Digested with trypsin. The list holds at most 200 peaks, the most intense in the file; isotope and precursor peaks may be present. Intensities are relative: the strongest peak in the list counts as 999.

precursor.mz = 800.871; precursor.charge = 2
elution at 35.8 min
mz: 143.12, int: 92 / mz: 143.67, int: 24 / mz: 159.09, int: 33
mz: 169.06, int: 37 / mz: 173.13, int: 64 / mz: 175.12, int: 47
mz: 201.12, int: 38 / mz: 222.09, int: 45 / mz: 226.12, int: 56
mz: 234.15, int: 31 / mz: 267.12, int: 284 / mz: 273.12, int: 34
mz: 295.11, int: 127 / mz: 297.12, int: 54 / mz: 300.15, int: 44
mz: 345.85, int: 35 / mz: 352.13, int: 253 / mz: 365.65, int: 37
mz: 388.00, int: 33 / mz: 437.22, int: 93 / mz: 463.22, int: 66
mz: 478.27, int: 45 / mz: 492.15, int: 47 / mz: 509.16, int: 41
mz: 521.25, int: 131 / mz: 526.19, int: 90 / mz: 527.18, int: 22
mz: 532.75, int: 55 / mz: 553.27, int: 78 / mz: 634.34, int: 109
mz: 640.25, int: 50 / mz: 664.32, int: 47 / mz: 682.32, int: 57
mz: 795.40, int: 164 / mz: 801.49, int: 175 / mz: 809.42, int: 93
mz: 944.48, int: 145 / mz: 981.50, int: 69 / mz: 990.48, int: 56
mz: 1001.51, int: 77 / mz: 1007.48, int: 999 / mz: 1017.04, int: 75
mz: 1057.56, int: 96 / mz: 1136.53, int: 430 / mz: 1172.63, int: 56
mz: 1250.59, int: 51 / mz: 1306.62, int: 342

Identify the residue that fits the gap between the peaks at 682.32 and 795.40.
A difference of 113.08 is observed; it matches leucine or isoleucine (L/I), residue mass 113.08.

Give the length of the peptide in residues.
13 amino acid residues.

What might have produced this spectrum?
MYGIEPDLETYNR
Reliability: confident
Alternative assignments: none

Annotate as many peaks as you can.
175.12 y1; 267.12 a2; 295.11 b2; 352.13 b3; 463.22 YGIE internal; 553.27 y4; 682.32 y5; 795.40 y6; 1007.48 y8; 1136.53 y9; 1306.62 y11

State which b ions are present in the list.
b2 and b3.

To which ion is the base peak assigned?
m/z: 1007.48 | Ion: y8 | Description: the last 8 residues (PDLETYNR), charge 1+

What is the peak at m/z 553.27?
At m/z 553.27 the ion is y4, which denotes the last 4 residues (TYNR), charge 1+.